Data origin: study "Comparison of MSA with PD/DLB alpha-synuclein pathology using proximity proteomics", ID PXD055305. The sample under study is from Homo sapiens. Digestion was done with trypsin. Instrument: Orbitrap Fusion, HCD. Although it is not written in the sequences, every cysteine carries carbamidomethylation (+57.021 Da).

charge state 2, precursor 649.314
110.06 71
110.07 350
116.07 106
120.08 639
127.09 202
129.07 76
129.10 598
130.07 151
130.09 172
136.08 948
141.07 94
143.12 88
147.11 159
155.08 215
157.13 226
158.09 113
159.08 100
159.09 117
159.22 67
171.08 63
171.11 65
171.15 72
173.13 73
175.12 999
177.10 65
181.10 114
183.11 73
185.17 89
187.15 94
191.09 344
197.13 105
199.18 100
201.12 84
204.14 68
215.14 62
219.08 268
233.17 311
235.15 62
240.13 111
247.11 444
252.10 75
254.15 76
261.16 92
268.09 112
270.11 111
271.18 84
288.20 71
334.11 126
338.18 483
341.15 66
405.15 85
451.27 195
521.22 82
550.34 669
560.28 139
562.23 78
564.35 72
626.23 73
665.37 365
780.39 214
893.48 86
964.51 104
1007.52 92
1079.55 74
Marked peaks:
m/z 175.12: y1+
m/z 288.20: y2+
m/z 550.34: y4+
m/z 665.37: y5+
m/z 780.39: y6+
m/z 893.48: y7+
m/z 964.51: y8+
m/z 1079.55: y9+
m/z 219.08: b2+
m/z 334.11: b3+
m/z 405.15: b4+
m/z 158.09: y1-NH3+
m/z 271.18: y2-NH3+
m/z 155.08: b2-CH4SO+
m/z 270.11: b3-CH4SO+
m/z 341.15: b4-CH4SO+
m/z 191.09: a2+
m/z 136.08: Y immonium
Candidate sequences:
1) M(+15.99)ADALDN(+0.98)YVIR (0.99)
Bonds covered: 8 of 10
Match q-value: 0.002
Source protein: Propionyl-CoA carboxylase alpha chain, mitochondrial (PCCA, P05165)
Protein's organism: Homo sapiens
Neutral mass: 1296.613 Da
Residues whose order the peaks leave open: M1-A2, Y8-V9